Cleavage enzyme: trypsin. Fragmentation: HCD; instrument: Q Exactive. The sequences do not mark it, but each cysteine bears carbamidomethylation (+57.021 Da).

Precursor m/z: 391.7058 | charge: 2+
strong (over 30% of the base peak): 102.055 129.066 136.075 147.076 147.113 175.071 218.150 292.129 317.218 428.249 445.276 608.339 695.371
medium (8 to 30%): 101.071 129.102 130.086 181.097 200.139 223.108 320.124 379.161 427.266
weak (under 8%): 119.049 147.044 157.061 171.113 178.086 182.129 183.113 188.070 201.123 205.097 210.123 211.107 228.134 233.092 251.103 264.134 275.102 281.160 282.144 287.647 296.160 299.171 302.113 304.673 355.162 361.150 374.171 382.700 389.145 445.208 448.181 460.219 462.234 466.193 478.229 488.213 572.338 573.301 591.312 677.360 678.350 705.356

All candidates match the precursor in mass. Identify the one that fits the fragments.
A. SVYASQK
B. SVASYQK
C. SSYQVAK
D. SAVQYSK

C: SSYQVAK.

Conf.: secure
Ions assigned: 147.113 y1, 218.150 y2, 317.218 y3, 445.276 y4, 608.339 y5, 304.673 y5(2+), 695.371 y6, 175.071 b2, 466.193 b4, 129.102 y1-H2O, 130.086 y1-NH3, 200.139 y2-H2O, 201.123 y2-NH3, 427.266 y4-H2O, 428.249 y4-NH3, 591.312 y5-NH3, 296.160 y5-NH3(2+), 677.360 y6-H2O, 678.350 y6-NH3, 157.061 b2-H2O, 320.124 b3-H2O, 448.181 b4-H2O, 147.076 a2, 382.700 prec-H2O(2+), 171.113 VA internal, 223.108 SY-CO internal, 228.134 QV internal, 233.092 SY-H2O internal, 251.103 SY internal, 264.134 YQ-CO internal, 292.129 YQ internal, 299.171 QVA internal, 361.150 SYQ-H2O internal, 379.161 SYQ internal, 462.234 YQVA internal, 478.229 SYQV internal, 101.071 Q immonium, 136.075 Y immonium